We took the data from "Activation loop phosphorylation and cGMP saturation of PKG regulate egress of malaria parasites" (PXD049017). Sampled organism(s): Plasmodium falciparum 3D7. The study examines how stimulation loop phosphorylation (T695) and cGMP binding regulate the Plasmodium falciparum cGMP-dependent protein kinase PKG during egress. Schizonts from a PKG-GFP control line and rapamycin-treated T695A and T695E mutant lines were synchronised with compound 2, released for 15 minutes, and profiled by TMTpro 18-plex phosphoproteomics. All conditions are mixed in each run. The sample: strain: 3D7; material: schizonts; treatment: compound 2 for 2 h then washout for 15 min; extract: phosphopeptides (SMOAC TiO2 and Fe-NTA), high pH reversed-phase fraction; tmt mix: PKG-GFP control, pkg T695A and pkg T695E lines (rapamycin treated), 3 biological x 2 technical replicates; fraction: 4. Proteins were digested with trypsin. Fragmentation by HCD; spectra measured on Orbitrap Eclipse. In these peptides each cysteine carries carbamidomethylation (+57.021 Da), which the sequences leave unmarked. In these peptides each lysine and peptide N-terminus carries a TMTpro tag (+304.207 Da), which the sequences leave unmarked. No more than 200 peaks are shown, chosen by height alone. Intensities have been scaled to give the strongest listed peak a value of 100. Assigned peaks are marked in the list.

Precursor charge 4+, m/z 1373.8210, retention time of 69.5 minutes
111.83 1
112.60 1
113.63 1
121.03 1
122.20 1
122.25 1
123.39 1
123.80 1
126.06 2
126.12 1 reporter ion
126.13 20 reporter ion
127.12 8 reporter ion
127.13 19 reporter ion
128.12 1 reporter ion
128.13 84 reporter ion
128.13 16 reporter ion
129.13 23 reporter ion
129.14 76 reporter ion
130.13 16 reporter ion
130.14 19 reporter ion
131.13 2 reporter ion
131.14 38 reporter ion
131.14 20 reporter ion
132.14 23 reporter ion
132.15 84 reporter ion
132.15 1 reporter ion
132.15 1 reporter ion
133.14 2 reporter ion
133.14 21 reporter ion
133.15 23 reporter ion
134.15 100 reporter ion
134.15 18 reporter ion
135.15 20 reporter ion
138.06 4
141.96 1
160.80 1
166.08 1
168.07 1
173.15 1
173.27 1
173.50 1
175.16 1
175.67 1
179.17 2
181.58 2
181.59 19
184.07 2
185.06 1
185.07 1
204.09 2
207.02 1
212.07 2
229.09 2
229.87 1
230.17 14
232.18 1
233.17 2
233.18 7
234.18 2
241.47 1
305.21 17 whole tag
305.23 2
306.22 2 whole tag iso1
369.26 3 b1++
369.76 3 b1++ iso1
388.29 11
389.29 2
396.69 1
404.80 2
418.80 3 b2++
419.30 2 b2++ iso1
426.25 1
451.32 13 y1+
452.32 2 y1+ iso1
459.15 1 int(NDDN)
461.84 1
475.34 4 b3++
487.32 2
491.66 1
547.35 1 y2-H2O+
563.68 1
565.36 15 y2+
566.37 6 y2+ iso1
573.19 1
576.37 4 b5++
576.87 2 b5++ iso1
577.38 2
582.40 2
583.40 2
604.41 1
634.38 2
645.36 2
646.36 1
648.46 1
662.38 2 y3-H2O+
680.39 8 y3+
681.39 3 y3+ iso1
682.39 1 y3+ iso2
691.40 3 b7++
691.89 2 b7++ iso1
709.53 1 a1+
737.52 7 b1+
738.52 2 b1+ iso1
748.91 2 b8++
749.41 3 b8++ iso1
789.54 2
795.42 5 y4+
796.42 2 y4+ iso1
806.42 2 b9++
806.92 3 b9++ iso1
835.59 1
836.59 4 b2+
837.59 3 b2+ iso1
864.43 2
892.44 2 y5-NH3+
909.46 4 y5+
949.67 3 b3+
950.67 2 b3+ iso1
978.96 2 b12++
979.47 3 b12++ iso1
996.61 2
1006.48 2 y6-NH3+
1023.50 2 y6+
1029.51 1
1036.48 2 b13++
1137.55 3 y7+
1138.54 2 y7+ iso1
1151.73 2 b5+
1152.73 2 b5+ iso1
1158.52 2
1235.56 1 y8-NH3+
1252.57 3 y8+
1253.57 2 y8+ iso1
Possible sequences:
* KVISDDDDDDDDDENS[Phospho]NDDNKS[Phospho]EDNNNDDNNNDDNK - 0.90
Elemental formula: C184[13C]28H329N53[15N]8O104P2
Precursor error: +0.7 ppm
Matched intensity: 86%
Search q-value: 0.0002
From protein: SNF2 helicase, putative (PF3D7_0624600, C6KT82)
Stretches of unproven order: S4-D5, E14-D28